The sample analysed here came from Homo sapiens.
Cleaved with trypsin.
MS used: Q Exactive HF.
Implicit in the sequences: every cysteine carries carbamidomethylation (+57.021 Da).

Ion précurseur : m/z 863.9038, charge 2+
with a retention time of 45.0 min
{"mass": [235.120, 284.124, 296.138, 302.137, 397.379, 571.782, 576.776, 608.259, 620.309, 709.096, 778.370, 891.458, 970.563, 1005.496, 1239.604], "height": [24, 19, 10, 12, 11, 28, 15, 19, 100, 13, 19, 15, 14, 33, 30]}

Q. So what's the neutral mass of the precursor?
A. 1725.793 Da, the result of (m/z minus 1.00728) times 2.

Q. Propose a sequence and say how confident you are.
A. {"DSVADPHNLK(ac)ICCR": "high"}

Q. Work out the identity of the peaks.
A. 235.120 internal PH, 284.124 b3-H2O, 302.137 b3, 571.782 y8++, 608.259 y4, 620.309 y9++, 778.370 y5, 891.458 y6, 1005.496 y7, 1239.604 y9

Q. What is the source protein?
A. Oxaloacetate tautomerase FAHD2B, mitochondrial (FAHD2B, Q6P2I3), residues 225 to 238; it is shared, with other genes numbering 1.

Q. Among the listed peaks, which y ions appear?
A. y4, y5, y6, y7, y8 and y9.